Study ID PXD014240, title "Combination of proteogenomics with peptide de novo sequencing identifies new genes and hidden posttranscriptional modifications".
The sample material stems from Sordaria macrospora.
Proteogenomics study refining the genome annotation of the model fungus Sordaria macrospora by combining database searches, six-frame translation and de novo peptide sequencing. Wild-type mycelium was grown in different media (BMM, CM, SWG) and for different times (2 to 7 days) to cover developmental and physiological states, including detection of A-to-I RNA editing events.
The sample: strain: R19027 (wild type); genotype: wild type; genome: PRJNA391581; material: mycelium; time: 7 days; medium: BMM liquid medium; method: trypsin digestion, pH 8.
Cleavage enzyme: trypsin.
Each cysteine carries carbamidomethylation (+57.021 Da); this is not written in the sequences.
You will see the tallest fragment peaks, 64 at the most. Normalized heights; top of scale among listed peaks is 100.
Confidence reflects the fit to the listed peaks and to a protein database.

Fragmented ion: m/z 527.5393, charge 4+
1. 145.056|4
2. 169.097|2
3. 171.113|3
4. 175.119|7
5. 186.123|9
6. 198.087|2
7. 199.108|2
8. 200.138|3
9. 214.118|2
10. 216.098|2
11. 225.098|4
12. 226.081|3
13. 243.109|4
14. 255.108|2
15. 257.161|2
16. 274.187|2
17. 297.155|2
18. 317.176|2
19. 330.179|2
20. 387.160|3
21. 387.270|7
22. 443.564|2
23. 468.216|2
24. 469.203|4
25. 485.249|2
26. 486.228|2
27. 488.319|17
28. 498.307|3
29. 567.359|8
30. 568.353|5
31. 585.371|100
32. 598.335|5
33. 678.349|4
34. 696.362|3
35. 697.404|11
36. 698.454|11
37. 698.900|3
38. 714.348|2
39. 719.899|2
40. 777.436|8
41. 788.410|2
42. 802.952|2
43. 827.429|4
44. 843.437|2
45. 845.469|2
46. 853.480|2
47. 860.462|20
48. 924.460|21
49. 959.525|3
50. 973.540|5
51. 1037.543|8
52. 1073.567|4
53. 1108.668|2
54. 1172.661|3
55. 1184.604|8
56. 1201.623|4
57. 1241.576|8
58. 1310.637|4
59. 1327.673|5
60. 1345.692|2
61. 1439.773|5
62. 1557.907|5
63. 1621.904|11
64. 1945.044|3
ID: GSQNVPSHKLDVM(+15.99)LPTLVR
Posterior probability: 0.99
Matched intensity: 58%; Bonds covered: 9 of 18; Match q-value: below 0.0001
Annotated peaks: 171.113 internal-PT-CO | 175.119 y1 | 186.123 internal-NV-CO | 198.087 internal-SQ-H2O | 199.108 internal-PT | 214.118 internal-NV | 216.098 internal-SQ | 225.098 internal-SH | 243.109 internal-QN | 255.108 b3-H2O | 257.161 y2-NH3 | 274.187 y2 | 387.160 b4 | 387.270 y3 | 468.216 b5-H2O | 469.203 b5-NH3 | 486.228 b5 | 488.319 y4 | 567.359 y5-H2O | 568.353 y5-NH3 | 585.371 y5 | 698.454 y6 | 802.952 y14-NH3++ | 973.540 y17-NH3++ | 1108.668 y10-CH4SO | 1172.661 y10 | 1557.907 y14-CH4SO | 1621.904 y14 | 1945.044 y17-H2O